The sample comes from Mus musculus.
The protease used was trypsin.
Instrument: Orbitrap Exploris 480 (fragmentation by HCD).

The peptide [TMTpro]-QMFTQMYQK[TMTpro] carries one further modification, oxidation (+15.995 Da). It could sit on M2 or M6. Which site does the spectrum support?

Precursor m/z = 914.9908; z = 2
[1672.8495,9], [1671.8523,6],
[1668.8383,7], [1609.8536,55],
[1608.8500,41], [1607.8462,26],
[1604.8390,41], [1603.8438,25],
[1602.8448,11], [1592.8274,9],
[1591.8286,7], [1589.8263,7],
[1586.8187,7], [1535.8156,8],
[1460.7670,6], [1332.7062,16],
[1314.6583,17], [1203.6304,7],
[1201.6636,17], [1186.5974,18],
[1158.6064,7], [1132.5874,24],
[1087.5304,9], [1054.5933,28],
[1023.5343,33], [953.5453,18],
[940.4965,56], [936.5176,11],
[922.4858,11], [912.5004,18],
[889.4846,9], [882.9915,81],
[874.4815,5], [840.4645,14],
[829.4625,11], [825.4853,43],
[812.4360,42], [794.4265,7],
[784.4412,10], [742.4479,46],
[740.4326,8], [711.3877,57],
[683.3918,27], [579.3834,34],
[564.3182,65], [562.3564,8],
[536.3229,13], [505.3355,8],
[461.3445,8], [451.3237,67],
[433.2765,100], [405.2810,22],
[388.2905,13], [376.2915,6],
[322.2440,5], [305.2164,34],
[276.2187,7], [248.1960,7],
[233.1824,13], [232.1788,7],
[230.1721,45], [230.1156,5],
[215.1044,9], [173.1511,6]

The ion evidence from b2 at 564.3182, b3 at 711.3877 and b5 at 940.4965 matches a modified M6 and not a modification on M2. [TMTpro]-QMFTQM[Oxidation]YQK[TMTpro], modified at M6.

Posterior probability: 99%
Peak labels:
y1 451.3237
y2 579.3834
y3 742.4479
y4 889.4846
b1 433.2765
b2 564.3182
b3 711.3877
b4 812.4360
b5 940.4965
b6 1087.5304
y2-NH3 562.3564
y4-CH4SO 825.4853
y5-CH4SO 953.5453
y6-CH4SO 1054.5933
y7-CH4SO 1201.6636
y8-CH4SO 1332.7062
b4-H2O 794.4265
b5-H2O 922.4858
b6-CH4SO 1023.5343
b7-CH4SO 1186.5974
b8-CH4SO 1314.6583
a1 405.2810
a2 536.3229
a3 683.3918
a4 784.4412
a5 912.5004
p-CH4SO++ 882.9915
internal-TQ 230.1156
tag ion 305.2164